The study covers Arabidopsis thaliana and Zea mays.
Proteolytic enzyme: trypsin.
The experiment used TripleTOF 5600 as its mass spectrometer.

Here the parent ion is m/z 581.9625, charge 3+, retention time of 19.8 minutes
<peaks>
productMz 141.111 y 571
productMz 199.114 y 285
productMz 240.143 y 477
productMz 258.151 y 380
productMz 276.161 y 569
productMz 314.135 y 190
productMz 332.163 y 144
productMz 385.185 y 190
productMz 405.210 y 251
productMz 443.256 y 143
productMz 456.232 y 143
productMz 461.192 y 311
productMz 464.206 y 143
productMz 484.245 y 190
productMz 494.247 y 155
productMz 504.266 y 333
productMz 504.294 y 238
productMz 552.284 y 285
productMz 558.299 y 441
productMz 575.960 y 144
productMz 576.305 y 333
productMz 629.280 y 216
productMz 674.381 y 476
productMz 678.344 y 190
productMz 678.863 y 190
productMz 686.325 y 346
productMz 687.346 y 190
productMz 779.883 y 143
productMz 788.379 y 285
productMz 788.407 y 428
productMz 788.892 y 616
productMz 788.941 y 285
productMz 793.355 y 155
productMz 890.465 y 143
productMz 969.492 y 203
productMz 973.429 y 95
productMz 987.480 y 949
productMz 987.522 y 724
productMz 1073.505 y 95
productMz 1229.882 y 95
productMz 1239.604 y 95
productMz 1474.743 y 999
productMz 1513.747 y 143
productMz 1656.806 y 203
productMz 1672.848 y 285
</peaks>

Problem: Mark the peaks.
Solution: 258.151 = y2-H2O | 276.161 = y2 | 314.135 = PSE internal | 405.210 = y3 | 461.192 = TTEE internal | 484.245 = EEKP internal | 494.247 = y9^2 | 504.266 = y4 | 558.299 = y10^2 | 575.960 = parent-H2O^3 | 576.305 = parent-NH3^3 | 629.280 = b6 | 674.381 = y6 | 678.344 = y12-H2O^2 | 687.346 = y12^2 | 779.883 = y14-NH3^2 | 788.379 = y14^2 | 890.465 = y8 | 969.492 = y9-H2O | 987.480 = y9 | 1474.743 = y13 | 1672.848 = y15

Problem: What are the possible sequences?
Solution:
1. APTTEEKPSEAVVEEK - 0.99

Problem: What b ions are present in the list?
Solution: b6.

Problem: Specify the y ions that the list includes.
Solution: y2, y3, y4, y6, y8, y9, y10, y12, y13, y14 and y15.

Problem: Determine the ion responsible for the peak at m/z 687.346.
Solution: The ion y12^2 gives the peak at m/z 687.346; it corresponds to the last 12 residues (EEKPSEAVVEEK), charge 2+.

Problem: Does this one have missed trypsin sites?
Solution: It has none.